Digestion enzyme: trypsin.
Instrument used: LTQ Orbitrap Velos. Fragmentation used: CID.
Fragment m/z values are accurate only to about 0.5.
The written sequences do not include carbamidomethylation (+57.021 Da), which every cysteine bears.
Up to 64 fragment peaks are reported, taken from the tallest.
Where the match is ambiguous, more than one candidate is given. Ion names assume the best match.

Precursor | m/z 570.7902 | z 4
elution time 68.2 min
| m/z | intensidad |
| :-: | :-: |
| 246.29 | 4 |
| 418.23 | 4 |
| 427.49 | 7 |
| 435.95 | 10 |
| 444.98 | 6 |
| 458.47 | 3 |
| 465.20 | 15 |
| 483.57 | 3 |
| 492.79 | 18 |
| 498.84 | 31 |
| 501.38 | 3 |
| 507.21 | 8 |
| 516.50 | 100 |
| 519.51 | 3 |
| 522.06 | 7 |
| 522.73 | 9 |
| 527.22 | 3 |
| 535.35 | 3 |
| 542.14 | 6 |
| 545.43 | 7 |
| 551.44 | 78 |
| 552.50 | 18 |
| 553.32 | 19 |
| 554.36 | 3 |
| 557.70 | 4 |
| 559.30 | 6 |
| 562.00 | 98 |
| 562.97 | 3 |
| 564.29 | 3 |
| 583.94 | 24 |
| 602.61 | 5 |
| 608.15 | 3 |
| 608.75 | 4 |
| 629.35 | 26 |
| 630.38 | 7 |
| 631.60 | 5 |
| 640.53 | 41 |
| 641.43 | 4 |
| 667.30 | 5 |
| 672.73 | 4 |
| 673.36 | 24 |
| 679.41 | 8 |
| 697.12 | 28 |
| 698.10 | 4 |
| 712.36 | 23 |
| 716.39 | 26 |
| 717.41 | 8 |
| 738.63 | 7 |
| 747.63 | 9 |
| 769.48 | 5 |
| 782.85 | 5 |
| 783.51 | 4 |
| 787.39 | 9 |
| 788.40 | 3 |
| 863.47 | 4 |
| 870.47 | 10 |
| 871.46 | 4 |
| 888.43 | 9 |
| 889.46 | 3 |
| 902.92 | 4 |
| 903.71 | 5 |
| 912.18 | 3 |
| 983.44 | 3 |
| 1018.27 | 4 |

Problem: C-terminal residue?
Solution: K (lysine).

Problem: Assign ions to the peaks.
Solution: 246.29 (y2 +VK) | 629.35 (y6) | 716.39 (y7 +S) | 787.39 (y8 +A) | 888.43 (y9 +T) | 501.38 (y10(2+) +L) | 583.94 (b10(2+)) | 640.53 (b11(2+) +I) | 697.12 (b12(2+) +L) | 465.20 (b12(3+)) | 747.63 (b13(2+) +T) | 498.84 (b13(3+)) | 551.44 (b15(3+) +AS) | 912.18 (b17(2+) +GN) | 679.41 (b19(3+) +PD) | 712.36 (b20(3+) +V) | 769.48 (y8-18) | 870.47 (y9-18) | 630.38 (y6 13C) | 717.41 (y7 13C) | 788.40 (y8 13C) | 889.46 (y9 13C)

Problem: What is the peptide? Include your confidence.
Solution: HSKDVQDVQEILTASGNPDVK
Certainty: 99%